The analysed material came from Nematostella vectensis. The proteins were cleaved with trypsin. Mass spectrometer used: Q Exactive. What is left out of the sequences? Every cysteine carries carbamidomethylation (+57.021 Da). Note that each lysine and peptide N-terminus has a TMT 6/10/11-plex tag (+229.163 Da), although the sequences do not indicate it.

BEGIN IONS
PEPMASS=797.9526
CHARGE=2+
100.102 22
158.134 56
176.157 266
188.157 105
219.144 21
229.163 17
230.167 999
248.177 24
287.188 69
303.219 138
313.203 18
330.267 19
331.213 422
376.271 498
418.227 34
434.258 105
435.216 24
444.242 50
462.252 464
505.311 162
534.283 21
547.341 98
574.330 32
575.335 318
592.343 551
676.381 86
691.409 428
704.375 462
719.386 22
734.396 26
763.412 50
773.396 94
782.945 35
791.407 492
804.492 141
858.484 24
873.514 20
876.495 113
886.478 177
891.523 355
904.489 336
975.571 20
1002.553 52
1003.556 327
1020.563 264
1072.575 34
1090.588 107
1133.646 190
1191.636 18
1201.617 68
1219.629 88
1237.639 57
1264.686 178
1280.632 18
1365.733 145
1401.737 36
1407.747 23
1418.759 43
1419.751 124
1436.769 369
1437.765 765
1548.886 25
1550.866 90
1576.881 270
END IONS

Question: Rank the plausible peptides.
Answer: TMLESIVSEK
Conf.: 0.99
Alternative assignments: none close

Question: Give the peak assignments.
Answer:
y1 +K 376.271
y2 +E 505.311
y3 +S 592.343
y4 +V 691.409
y5 +I 804.492
y6 +S 891.523
y7 +E 1020.563
y8 +L 1133.646
y9 +M 1264.686
b1 +T 331.213
b2 +M 462.252
b3 +L 575.335
b4 +E 704.375
b5 +S 791.407
b6 +I 904.489
b7 +V 1003.556
b8 +S 1090.588
b9 +E 1219.629
y3-H2O 574.330
y6-H2O 873.514
y7-H2O 1002.553
b2-H2O 444.242
b5-H2O 773.396
b6-H2O 886.478
b8-H2O 1072.575
b9-H2O 1201.617
a1 303.219
a2 434.258
a3 547.341
a4 676.381
a5 763.412
a6 876.495
a9 1191.636
intact tag 230.167

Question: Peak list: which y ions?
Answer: y1, y2, y3, y4, y5, y6, y7, y8 and y9.